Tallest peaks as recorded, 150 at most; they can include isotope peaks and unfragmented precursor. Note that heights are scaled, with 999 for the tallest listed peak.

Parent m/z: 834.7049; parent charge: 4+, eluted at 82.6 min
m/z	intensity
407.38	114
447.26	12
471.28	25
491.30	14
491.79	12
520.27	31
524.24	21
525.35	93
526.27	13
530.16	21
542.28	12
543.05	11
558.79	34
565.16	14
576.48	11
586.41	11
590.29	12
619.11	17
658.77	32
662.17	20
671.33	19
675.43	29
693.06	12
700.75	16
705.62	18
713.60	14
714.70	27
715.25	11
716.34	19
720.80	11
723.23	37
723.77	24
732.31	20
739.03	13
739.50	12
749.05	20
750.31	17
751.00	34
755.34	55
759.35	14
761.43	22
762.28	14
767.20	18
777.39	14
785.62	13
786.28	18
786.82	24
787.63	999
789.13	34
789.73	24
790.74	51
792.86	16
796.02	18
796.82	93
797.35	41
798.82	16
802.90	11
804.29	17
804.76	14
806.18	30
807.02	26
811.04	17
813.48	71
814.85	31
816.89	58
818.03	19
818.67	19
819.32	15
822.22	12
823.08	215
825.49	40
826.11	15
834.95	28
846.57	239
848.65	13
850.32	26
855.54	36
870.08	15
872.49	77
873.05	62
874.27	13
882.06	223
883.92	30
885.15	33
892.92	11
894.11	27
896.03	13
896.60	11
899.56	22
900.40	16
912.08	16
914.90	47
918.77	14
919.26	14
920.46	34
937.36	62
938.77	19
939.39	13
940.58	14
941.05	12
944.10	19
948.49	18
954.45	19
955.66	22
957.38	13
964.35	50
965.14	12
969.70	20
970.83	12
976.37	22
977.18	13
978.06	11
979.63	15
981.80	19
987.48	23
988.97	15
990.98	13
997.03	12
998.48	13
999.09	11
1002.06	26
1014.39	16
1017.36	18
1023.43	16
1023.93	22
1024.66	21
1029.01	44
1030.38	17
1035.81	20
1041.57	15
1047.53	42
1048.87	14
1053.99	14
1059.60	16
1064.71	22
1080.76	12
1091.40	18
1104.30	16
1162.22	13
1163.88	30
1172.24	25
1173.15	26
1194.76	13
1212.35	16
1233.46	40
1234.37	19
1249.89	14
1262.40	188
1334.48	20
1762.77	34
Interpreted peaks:
mz,ion
407.38,y6 2+
471.28,b2
520.27,y3
525.35,b3-NH3 or y13 3+
787.63,y13 2+
796.82,b12 2+
813.48,y6
823.08,y14 2+
846.57,b13 2+
882.06,b14 2+
1047.53,b7
1233.46,b9
1234.37,b9 iso1
1262.40,b21 2+
1334.48,b10
1762.77,b14
Best candidate: [+229.1629]-QLAEDNFGETEEVAPPTLRPVPPVSGK[+229.1629] 99%
Formula: C143[13C]8H241N35[15N]2O47; Precursor error: +2.7 ppm; Explained intensity: 46%; Cleavages seen: 9 of 26; Protein match: PEP-dependent dihydroxyacetone kinase, phosphoryl donor subunit DhaM (dhaM, P37349); Location: 233-259; Neutral mass: 3334.790 Da; Order taken from the database: Q1-L2, A3-F7, G8-E9, P15-V21, P22-V24, S25-K27

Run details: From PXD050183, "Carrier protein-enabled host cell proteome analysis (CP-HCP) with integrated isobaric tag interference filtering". In terms of species, the sample is from Escherichia coli. Experimental condition: strain: DH5-alpha; material: cell lysate digest; medium: LB broth. Cleaved with trypsin. Precursors were fragmented using CID; instrument: Orbitrap Fusion. Low-resolution MS/MS; allow 0.5 m/z on fragment masses.